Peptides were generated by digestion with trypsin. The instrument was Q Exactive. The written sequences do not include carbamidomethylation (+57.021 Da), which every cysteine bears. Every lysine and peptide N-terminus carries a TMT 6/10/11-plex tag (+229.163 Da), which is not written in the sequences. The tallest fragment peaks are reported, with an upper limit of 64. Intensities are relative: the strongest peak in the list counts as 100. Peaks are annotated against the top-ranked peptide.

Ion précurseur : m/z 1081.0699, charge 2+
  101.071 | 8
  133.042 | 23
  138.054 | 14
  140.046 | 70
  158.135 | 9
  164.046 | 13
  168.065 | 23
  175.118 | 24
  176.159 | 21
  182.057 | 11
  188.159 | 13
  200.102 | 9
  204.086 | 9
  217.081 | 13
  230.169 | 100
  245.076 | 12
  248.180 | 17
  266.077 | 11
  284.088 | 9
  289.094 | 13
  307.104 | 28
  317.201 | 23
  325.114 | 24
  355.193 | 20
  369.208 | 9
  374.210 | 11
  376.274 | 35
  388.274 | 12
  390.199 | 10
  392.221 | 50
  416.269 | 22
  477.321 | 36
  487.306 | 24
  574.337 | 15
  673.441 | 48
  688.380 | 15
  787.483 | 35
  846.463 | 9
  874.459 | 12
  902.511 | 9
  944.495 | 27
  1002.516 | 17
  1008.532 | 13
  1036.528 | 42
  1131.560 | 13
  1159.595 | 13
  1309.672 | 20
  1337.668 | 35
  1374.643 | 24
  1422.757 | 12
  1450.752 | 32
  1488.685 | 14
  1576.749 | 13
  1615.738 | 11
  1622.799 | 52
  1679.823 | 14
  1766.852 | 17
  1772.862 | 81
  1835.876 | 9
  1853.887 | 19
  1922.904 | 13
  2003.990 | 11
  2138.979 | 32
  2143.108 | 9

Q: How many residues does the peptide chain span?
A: Residues: 16.

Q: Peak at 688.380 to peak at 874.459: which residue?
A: It works out to 186.079, which fits tryptophan (W) (residue mass 186.079).

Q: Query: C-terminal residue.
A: K, that is, lysine.

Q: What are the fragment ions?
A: 376.274 -> y1 +K, 477.321 -> y2 +T, 673.441 -> y4 +PV, 787.483 -> y5 +N, 902.511 -> y6 +D, 317.201 -> b1 +S, 416.269 -> b2 +V, 487.306 -> b3 +A, 574.337 -> b4 +S, 688.380 -> b6 +GG, 874.459 -> b7 +W, 1002.516 -> b8 +Q, 1131.560 -> b9 +E, 1374.643 -> b11 +QD, 1488.685 -> b12 +N, 388.274 -> a2, 846.463 -> a7, 101.071 -> imm(Q), 230.169 -> whole tag

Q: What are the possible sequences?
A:
  SVASGGWQEQDNPVTK [0.99]

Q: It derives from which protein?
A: Dynactin subunit 4 (NEMVEDRAFT_v1g128647, A7SR94), residues 167 to 182.

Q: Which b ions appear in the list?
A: b1, b2, b3, b4, b6, b7, b8, b9, b11 and b12.